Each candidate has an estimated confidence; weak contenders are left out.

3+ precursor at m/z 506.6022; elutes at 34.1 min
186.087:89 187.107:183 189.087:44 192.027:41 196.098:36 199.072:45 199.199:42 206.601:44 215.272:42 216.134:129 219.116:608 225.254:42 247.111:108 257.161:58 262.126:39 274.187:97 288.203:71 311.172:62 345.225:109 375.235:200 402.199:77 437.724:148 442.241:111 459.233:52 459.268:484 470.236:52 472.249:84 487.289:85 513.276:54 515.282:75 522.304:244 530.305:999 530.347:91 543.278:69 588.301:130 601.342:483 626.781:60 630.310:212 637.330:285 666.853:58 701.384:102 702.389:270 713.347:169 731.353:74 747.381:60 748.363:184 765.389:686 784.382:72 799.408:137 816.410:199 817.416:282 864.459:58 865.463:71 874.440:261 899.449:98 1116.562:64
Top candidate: SVSKDALDTAANAVR - near certain, 99%
Modifications: none; Calculated monoisotopic mass: 1516.7845 Da; Error: +0.2 ppm; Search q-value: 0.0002; Source protein: ABC-type export system, membrane fusion protein (CT0553, Q8KEX9); Position in protein: 135-149
Annotation:
y_2 +VR 274.187
y_3 +A 345.225
y_4 +N 459.268
y_5 +A 530.305
y_6 +A 601.342
y_7 +T 702.389
y_8 +D 817.416
y_11 +DAL 1116.562
b_2 +SV 187.107
b_6 588.301
b_7 +L 701.384
b_8 +D 816.410
b_9(2+) +T 459.233
y_2-17 257.161
y_4-17 442.241
y_5-17 513.276
y_8-18 799.408
b_9-18 899.449
internal AN 186.087
internal SK 216.134
internal SKDA 402.199
Another precursor seems to contribute: M(ox)VQDFSLR [z=2] - b_2 247.111, y_2 288.203, y_3 375.235, y_4 522.304, y_5 637.330, y_6 765.389, y_7 864.459

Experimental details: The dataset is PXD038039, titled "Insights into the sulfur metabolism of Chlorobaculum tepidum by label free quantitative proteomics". The sample under study is from Chlorobaculum tepidum TLS. The sample: material: extracellular sulfur globules; time: 20 hours post incubation. Digestion of the proteins employed trypsin. Frag. method: HCD.